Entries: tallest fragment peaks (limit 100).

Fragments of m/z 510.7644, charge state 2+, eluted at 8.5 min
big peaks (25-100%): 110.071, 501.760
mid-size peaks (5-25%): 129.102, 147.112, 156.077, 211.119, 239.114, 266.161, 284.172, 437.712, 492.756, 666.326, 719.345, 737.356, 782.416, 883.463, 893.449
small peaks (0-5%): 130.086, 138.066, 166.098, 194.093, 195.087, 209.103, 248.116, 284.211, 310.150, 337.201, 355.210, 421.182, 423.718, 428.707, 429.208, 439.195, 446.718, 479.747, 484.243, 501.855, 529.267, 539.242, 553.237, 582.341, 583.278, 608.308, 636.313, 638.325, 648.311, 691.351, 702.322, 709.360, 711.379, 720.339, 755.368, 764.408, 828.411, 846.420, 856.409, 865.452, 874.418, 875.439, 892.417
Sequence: HTAENLAHK
How sure: confident, 99%
Alternative assignments: none
Modifications: none; Elemental formula: C43H69N15O14; Calculated mass: 1019.5148 Da; Share of listed intensity explained: 86%; Bonds covered: 8 of 8; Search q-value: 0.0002; Source protein: Group 3 late-embryogenesis abundant protein, mitochondrial (RvLEAM, A0A0E4AVP3); Protein positions: 211-219; Protein's organism: Ramazzottius varieornatus; Order not fixed by the main ion series: none
Assignments: 110.071 -> Imm-H | 129.102 -> y1-H2O | 130.086 -> y1-NH3 | 147.112 -> y1 | 209.103 -> int AH | 211.119 -> a2 | 239.114 -> b2 | 266.161 -> y2-H2O | 284.172 -> y2 | 310.150 -> b3 | 337.201 -> y3-H2O | 355.210 -> y3 | 421.182 -> b4-H2O | 428.707 -> b8-H2O^2+ | 429.208 -> b8-H2O^2+ isotope | 437.712 -> b8^2+ | 439.195 -> b4 | 501.760 -> p-H2O^2+ | 553.237 -> b5 | 582.341 -> y5 | 638.325 -> a6 | 648.311 -> b6-H2O | 666.326 -> b6 | 709.360 -> a7 | 711.379 -> y6 | 719.345 -> b7-H2O | 720.339 -> b7-NH3 | 737.356 -> b7 | 764.408 -> y7-H2O | 782.416 -> y7 | 846.420 -> a8 | 856.409 -> b8-H2O | 865.452 -> y8-H2O | 874.418 -> b8 | 883.463 -> y8

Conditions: Species in the dataset: Ramazzottius varieornatus and Hypsibius exemplaris. Recorded for this sample: material: storage cells; treatment: starved 48 h. Cleaved with trypsin. Precursors were fragmented using HCD; instrument: Orbitrap Exploris 480.